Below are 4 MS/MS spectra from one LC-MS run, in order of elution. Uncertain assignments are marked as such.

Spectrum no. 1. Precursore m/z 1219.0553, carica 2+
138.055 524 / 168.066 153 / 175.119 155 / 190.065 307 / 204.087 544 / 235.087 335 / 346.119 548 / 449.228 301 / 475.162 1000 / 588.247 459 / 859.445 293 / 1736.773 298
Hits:
#1 (+57.02)-C(+57.02)QEILSVDC(+57.02)STNNPSQMQLR: uncertain
Fragment matches:
175.119	y1
190.065	a1
346.119	b2
475.162	b3
588.247	b4
859.445	y7
1736.773	y15

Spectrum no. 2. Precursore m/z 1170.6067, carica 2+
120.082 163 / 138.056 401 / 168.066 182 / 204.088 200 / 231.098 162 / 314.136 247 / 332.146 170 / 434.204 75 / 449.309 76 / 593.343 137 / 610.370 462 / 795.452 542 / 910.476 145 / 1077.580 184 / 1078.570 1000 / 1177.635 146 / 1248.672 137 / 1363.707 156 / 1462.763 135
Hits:
#1 TETITGFQVDAVPAN(+0.98)GQPPIQR: probable
Chemical formula: C102H162N28O35; Mass error: +9.9 ppm
Fragment matches:
120.082	F immonium
231.098	b2
314.136	b3-H2O
332.146	b3
434.204	internal TGFQ
593.343	y5-NH3
610.370	y5
795.452	y7
910.476	y8
1078.570	y10
1177.635	y11
1248.672	y12
1363.707	y13
1462.763	y14

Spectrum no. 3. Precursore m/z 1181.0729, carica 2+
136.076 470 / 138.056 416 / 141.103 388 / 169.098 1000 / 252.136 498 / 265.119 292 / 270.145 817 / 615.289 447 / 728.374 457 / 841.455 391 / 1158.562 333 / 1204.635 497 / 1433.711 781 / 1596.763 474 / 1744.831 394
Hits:
#1 PATYGQFYGGDSYIILYNYR: probable
Chemical formula: C112H153N25O32; Mass error: +8.4 ppm
Fragment matches:
136.076	Y immonium
141.103	a2
169.098	b2
252.136	b3-H2O
265.119	internal TY
270.145	b3
615.289	y4
728.374	y5
841.455	y6
1204.635	y9
1433.711	y12
1596.763	y13

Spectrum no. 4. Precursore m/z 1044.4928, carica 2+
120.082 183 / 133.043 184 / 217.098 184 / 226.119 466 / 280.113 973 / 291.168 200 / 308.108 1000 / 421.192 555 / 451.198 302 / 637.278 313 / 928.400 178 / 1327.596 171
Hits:
#1 C(+57.02)FILDLGNNIYQWC(+57.02)GSK: probable
Chemical formula: C93H138N24O27S2; Mass error: +5.1 ppm
Fragment matches:
120.082	F immonium
133.043	a1
280.113	a2
291.168	y3
308.108	b2
421.192	b3
451.198	y4
637.278	y5
928.400	y7

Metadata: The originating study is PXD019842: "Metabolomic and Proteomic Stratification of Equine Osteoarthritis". Sample source (organism): Equus caballus. Experimental condition: material: synovial fluid; extract: ProteoMiner depleted. The protein sample was treated with trypsin for digestion. The instrument in this experiment was Q Exactive.